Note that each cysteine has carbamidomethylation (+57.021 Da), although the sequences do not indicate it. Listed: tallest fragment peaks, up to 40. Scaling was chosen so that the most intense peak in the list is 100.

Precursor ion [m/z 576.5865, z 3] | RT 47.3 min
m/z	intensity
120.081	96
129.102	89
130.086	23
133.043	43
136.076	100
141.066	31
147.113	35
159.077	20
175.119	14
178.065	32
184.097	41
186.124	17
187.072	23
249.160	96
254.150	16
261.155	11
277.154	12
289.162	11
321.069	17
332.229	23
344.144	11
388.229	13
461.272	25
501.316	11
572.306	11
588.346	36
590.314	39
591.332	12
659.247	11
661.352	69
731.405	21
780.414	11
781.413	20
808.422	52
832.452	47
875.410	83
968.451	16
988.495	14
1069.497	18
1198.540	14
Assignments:
y1 +K: 147.11
y3 +GK: 332.23
y4 +E: 461.27
y5 +E: 590.31
y6 +A: 661.35
y7 +F: 808.42
y8 +C: 968.45
y9 +T: 1069.50
y10 +E: 1198.54
b2 +AD: 187.07
b5 +DK[Succinyl]E: 659.25
y1-18: 129.10
y1-17: 130.09
y5-18: 572.31
a2: 159.08
imm F: 120.08
imm C(cam): 133.04
Call: ADDK[Succinyl]ETCFAEEGKK
Estimated probability: 85%
Calculated mass: 1726.7356 Da
Error: +1.2 ppm
Intensity explained: 47%
Backbone bonds with an ion: 10 of 13
Species: Homo sapiens
Precursor neutral mass: 1726.738 Da
Order taken from the database: A1-D2, D3-K4, G12-K13

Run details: Species sampled: Homo sapiens. Experimental condition: material: wound fluid; clinical group: fingertip amputation wound; treatment: silicone finger cap. The digest was prepared with trypsin. Recorded on Q Exactive HF.